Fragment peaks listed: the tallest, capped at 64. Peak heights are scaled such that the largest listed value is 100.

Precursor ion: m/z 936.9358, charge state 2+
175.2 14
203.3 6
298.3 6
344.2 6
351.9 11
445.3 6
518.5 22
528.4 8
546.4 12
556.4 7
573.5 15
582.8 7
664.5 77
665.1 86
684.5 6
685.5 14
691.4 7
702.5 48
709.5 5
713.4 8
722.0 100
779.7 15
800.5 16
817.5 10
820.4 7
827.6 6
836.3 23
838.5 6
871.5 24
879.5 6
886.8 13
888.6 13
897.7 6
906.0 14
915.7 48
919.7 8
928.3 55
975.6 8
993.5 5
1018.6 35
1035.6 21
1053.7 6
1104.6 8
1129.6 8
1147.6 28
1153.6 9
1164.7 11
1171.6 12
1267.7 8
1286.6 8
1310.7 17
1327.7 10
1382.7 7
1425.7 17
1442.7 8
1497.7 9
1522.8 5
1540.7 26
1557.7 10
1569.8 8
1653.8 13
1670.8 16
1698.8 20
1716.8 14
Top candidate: TTLDDYEFADELRER
Estimated confidence: secure, 99%
Modified residues: none
Theoretical neutral mass: 1871.8537 Da
Precursor error: +1.8 ppm
Explained intensity: 73%
Measured neutral mass: 1871.857 Da
Identified fragments: 722.0 (y11++) | 664.5 (y10++) | 928.3 (prec-H2O++) | 702.5 (y5) | 1018.6 (y8-NH3) | 1147.6 (y9-NH3) | 1540.7 (y12-NH3) | 871.5 (y7-NH3) | 836.3 (y13++) | 518.5 (y8++) | 1035.6 (y8) | 1698.8 (b14) | 1425.7 (y11-NH3) | 1310.7 (y10-NH3) | 800.5 (y6-NH3) | 1670.8 (y13) | 779.7 (y12++) | 573.5 (y4) | 175.2 (y1 or a2) | 685.5 (y5-NH3) | 1653.8 (y13-NH3) | 888.6 (y7) | 886.8 (y14++) | 1171.6 (b10) | 546.4 (b5) | 1164.7 (y9) | 1327.7 (y10) | 1557.7 (y12) | 817.5 (y6) | 1153.6 (b10-H2O) | 528.4 (b5-H2O) | 1442.7 (y11) | 1569.8 (b13) | 820.4 (b7-H2O) | 582.8 (y9++) | 691.4 (b6-H2O) | 556.4 (y4-NH3) | 203.3 (b2) | 838.5 (b7) | 298.3 (b3-H2O) | 684.5 (y5-H2O) | 709.5 (b6)

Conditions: The study cultivates the Antarctic nanohaloarchaeon Candidatus Nanohaloarchaeum antarcticus and shows it depends on the haloarchaeal host Halorubrum lacusprofundi. Proteomics of an enrichment co-culture rich in the nanohaloarchaeon assessed its metabolic pathways and the very large SPEARE protein. Protein from one culture was separated by gel electrophoresis into molecular-weight slices, and each slice was analysed. Sample conditions: run type: fraction series; organism: Candidatus Nanohaloarchaeum antarcticus with Halorubrum lacusprofundi (enrichment co-culture); material: cells (whole cell protein extract); extract: SDS-PAGE gel slice, in-gel trypsin digest; fraction: gel slice 52-95 kDa. The proteins had been digested by trypsin. These spectra were measured on Orbitrap Fusion Lumos. Fragment tolerance: 0.5 m/z.